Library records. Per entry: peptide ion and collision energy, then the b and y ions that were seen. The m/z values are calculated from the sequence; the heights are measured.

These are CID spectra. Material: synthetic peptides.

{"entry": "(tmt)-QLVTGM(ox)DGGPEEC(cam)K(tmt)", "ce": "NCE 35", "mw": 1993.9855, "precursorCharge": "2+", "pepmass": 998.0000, "peak_mz": [1005.487, 570.381, 471.313, 536.306, 671.429, 1425.619, 358.229, 665.349, 891.444, 1324.571, 948.466, 1120.514, 728.450, 1637.771, 376.276, 875.486, 990.513, 1104.556, 1330.651, 1459.694, 1524.687, 1267.550, 1047.534, 1619.724, 794.392], "ab": [10000, 4167, 2605, 2084, 2084, 2084, 1979, 1875, 1875, 1459, 1146, 1146, 1042, 833, 729, 729, 729, 729, 729, 625, 625, 417, 312, 312, 208], "ion": ["y7", "b3", "b2", "y2", "b4", "y11", "b1", "y3", "y5", "y10", "y6", "y8", "b5", "y13", "y1", "b6", "b7", "b9", "b11", "b12", "y12", "y9", "b8", "b13", "y4"]}

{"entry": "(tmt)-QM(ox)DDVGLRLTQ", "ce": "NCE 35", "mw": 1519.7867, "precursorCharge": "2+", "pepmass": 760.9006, "peak_mz": [786.483, 901.510, 735.318, 687.415, 620.291, 358.229, 637.342, 580.800, 834.386, 1163.573, 630.393, 1004.492, 1016.537, 891.408, 505.264, 517.309, 248.124, 1273.677], "ab": [10000, 5400, 5200, 2900, 2800, 900, 900, 800, 500, 500, 400, 400, 400, 300, 200, 200, 100, 100], "ion": ["y7", "y8", "b4", "y6", "b3", "b1", "b9 2+", "b8 2+", "b5", "y10", "y5", "b7", "y9", "b6", "b2", "y4", "y2", "b9"]}

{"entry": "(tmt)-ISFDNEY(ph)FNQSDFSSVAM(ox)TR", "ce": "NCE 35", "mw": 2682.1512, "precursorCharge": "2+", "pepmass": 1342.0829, "peak_mz": [692.382, 1769.726, 914.440, 1991.784, 1244.558, 1178.497, 1505.669, 935.467, 1439.608, 1029.467, 1116.499, 1325.565, 806.425, 1567.667, 1358.600, 430.286, 1748.699, 1916.794, 767.372, 494.239, 680.340, 577.355, 1654.699, 593.308, 939.374, 1127.443, 1877.741, 1170.959, 423.202, 622.782, 874.853, 1053.909, 558.753], "ab": [10000, 5898, 5801, 3401, 2400, 2100, 2000, 1899, 1801, 1600, 1600, 1600, 1500, 1400, 1200, 1100, 1100, 1100, 1000, 800, 700, 600, 500, 400, 400, 400, 400, 300, 200, 200, 200, 200, 100], "ion": ["b4", "b12", "y8", "y16", "y11", "b7", "y13", "b6", "b9", "y9", "y10", "b8", "b5", "b10", "y12", "b2", "y14", "b13", "y7", "y4", "y6", "b3", "b11", "y5", "y15 2+", "y18 2+", "y15", "y19 2+", "y3", "y11 2+", "y14 2+", "y17 2+", "y10 2+"]}

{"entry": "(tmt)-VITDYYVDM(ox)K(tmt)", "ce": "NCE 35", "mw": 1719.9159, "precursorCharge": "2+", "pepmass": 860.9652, "peak_mz": [1198.619, 658.397, 1063.533, 523.311, 821.461, 329.239, 984.524, 1083.592, 442.323, 1279.608, 1392.692, 376.276, 543.370, 900.470, 638.338, 737.406, 1178.560, 640.307, 1345.655, 589.784, 696.850], "ab": [10000, 7798, 4199, 3899, 2100, 1899, 1801, 1801, 1600, 1500, 1400, 1200, 800, 800, 700, 700, 600, 300, 300, 200, 100], "ion": ["b8", "b4", "y6", "y2", "b5", "b1", "b6", "b7", "b2", "y8", "y9", "y1", "b3", "y5", "y3", "y4", "y7", "y8 2+", "b9", "y7 2+", "y9 2+"]}

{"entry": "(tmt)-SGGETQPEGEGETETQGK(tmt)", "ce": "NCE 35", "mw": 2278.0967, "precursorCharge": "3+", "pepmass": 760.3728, "peak_mz": [789.394, 433.297, 745.862, 662.403, 561.356, 791.446, 376.276, 1015.489, 1201.553, 892.494, 1387.617, 446.750, 560.288, 632.815, 661.335, 953.447, 697.336, 924.937, 539.783, 604.304, 1078.558, 396.227, 431.245, 809.892, 1072.511, 1258.575, 1488.665, 1617.708, 511.272, 1021.536, 1490.717], "ab": [10000, 8516, 3242, 2837, 2703, 1757, 1621, 1351, 1351, 1081, 946, 811, 811, 811, 811, 811, 540, 540, 405, 405, 405, 270, 270, 270, 270, 270, 270, 270, 135, 135, 135], "ion": ["b6", "y2", "y12 2+", "y4", "y3", "y5", "y1", "b8", "b10", "y6", "b12", "y6 2+", "b4", "y10 2+", "b5", "y16 2+", "y11 2+", "y15 2+", "y8 2+", "y9 2+", "y8", "y5 2+", "b3", "y13 2+", "b9", "b11", "b13", "b14", "y7 2+", "y7", "y12"]}

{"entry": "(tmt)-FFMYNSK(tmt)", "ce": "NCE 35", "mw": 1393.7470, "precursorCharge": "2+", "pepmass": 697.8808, "peak_mz": [1018.523, 740.414, 871.455, 655.348, 524.307, 377.239, 577.351, 1019.486, 818.411, 463.308, 376.276, 932.454], "ab": [10000, 7998, 7500, 6699, 6401, 6299, 5098, 4900, 3101, 2800, 2700, 2300], "ion": ["y6", "y4", "y5", "b3", "b2", "b1", "y3", "b6", "b4", "y2", "y1", "b5"]}

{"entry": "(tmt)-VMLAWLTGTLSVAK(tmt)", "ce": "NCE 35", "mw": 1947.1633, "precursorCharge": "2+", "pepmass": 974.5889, "peak_mz": [644.400, 943.564, 1005.614, 830.480, 1118.698, 904.567, 1304.778, 573.363, 1044.611, 1375.815, 633.413, 460.279, 447.313, 376.276, 746.497, 847.545, 329.239, 546.381, 1619.939, 1202.681, 1488.899, 1101.633, 1402.797, 1572.902, 744.953, 1315.765, 559.853, 810.473, 688.411], "ab": [10000, 9600, 9102, 7402, 7300, 6802, 6299, 5801, 4700, 4099, 3701, 3501, 3201, 2900, 2600, 2300, 1801, 1600, 1600, 1300, 1300, 1000, 1000, 1000, 500, 500, 300, 300, 200], "ion": ["b4", "b6", "y8", "b5", "y9", "y7", "y10", "b3", "b7", "y11", "y4", "b2", "y2", "y1", "y5", "y6", "b1", "y3", "y13", "b9", "y12", "b8", "b11", "b13", "y12 2+", "b10", "y9 2+", "y13 2+", "y11 2+"]}

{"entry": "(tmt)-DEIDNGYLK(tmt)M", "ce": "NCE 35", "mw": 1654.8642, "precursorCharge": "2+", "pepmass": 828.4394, "peak_mz": [702.351, 954.528, 1069.555, 753.914, 474.240, 587.324, 840.485, 345.197, 507.316, 783.464, 1182.639, 1311.682, 620.400, 1036.479, 1149.562, 816.394, 873.415, 656.344], "ab": [10000, 9199, 3501, 3201, 2700, 1801, 1801, 1400, 1100, 1000, 1000, 800, 700, 600, 600, 400, 300, 200], "ion": ["b4", "y6", "y7", "b9 2+", "b2", "b3", "y5", "b1", "y2", "y4", "y8", "y9", "y3", "b7", "b8", "b5", "b6", "y9 2+"]}

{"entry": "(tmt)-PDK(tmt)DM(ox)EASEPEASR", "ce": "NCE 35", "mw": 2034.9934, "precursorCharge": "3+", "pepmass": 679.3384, "peak_mz": [457.771, 559.283, 739.366, 797.883, 442.250, 852.414, 333.188, 1122.473, 595.810, 846.395, 931.448, 631.329, 775.358, 400.258, 887.932, 531.289, 975.438, 688.326, 561.740, 619.254, 787.892, 799.508, 855.396, 914.535], "ab": [10000, 6001, 5698, 3401, 3201, 3201, 1899, 1899, 1700, 1700, 1300, 1000, 800, 600, 500, 400, 400, 300, 200, 200, 200, 200, 200, 200], "ion": ["b4 2+", "y5", "b9 2+", "y12 2+", "b2", "b11 2+", "y3", "y10", "b6 2+", "y8", "b13 2+", "b7 2+", "y7", "b3 2+", "b12 2+", "b5 2+", "y9", "y6", "y10 2+", "y11 2+", "b10 2+", "b3", "y13 2+", "b4"]}